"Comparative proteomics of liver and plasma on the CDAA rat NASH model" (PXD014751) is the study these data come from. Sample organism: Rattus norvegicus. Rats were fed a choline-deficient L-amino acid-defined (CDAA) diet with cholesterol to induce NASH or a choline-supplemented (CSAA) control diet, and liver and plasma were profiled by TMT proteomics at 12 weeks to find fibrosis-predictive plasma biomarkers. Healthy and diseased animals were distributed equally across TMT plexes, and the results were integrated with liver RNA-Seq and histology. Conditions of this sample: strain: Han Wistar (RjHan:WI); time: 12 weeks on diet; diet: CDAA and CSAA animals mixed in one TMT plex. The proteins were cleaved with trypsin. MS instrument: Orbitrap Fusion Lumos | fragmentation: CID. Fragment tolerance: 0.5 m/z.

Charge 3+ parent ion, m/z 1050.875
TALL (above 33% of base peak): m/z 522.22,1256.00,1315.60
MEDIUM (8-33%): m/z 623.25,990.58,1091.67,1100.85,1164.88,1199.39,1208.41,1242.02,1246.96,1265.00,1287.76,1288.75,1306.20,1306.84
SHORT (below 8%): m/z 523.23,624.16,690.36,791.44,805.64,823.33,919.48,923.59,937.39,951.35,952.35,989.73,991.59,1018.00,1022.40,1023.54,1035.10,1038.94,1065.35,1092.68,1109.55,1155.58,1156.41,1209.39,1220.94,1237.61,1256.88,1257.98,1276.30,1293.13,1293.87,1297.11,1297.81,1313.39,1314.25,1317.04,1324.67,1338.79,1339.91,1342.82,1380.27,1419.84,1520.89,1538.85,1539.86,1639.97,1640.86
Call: (+229.16)-LEAFTQATPVPLEFVQQAQSLTPQDY (prob. 0.90)
Intensity explained: 70%; Bond coverage: 11 of 25; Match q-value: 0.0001; Source protein: Protein PRRC1 (Prrc1, Q3T1I4); Residues: 358-383; Organism: Rattus norvegicus; Precursor neutral mass: 3149.603 Da; Residues whose order the peaks leave open: L1-F4, T8-V10, P11-Q17, P23-Y26
Fragment matches:
522.22,y4
623.25,y5
823.33,y7
951.35,y8
1022.40,y9
690.36,b4
791.44,b5
919.48,b6
990.58,b7
1287.76,b10
1100.85,b18++
1164.88,b19++
1208.41,b20++
1265.00,b21++
1315.60,b22++
1155.58,b19-H2O++
1199.39,b20-H2O++
1256.00,b21-H2O++
1306.20,b22-H2O++
1091.67,b8 or b18-H2O++
523.23,y4 isotope
624.16,y5 isotope
991.59,b7 isotope
1023.54,y9 isotope
1288.75,b10 isotope